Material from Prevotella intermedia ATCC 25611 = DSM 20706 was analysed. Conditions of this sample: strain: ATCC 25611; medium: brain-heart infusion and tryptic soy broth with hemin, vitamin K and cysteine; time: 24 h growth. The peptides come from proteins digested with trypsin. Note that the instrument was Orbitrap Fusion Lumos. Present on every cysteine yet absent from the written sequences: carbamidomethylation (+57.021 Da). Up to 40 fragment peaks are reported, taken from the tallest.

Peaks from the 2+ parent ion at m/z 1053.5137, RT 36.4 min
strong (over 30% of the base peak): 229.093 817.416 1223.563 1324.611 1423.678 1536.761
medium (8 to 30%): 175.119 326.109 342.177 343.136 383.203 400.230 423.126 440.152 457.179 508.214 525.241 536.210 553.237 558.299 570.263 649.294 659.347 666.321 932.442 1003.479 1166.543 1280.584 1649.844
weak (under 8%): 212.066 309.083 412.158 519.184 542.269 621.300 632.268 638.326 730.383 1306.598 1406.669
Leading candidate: NNNNLLVTGYADSATGTPQR
Probability correct: 0.99
Other possibilities: none
Formula: C87H140N28O33
Precursor error: -0.4 ppm
Matched intensity: 86%
Measured neutral mass: 2105.013 Da
Interpreted peaks: y13 (1324.611), y14 (1423.678), y8 (817.416), y12 (1223.563), y15 (1536.761), b2 (229.093), b5 (570.263), y3 (400.230), b5-NH3 (553.237), b4 (457.179), y10 (1003.479), b4-NH3 (440.152), y3-NH3 (383.203), y9 (932.442), b3 (343.136), y11 (1166.543), y1 (175.119), int. NNL (342.177), b3-NH3 (326.109), y5 (558.299), b6-NH3 (666.321), y16 (1649.844), y6 (659.347), y13-H2O (1306.598), b2-NH3 (212.066), a5 (542.269), y7 (730.383)